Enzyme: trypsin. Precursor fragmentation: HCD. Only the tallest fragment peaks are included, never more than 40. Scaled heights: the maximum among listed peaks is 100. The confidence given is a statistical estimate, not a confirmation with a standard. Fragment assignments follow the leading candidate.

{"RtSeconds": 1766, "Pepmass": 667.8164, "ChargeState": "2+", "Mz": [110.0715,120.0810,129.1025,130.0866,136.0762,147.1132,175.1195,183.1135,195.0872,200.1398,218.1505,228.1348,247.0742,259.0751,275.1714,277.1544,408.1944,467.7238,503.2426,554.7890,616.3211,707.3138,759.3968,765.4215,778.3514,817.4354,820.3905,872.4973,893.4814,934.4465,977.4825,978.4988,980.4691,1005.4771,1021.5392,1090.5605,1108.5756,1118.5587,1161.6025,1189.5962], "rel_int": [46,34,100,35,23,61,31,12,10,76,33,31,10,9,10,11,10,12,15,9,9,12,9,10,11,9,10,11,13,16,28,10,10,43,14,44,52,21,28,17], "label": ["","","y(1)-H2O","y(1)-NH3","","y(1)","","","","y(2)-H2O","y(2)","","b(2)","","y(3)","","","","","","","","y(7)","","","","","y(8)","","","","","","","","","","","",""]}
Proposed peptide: MDSELENQIGAK (near certain)
Modified residues: none | Formula: C54H91N15O22S | Mass error: -0.1 ppm | Matched intensity: 36%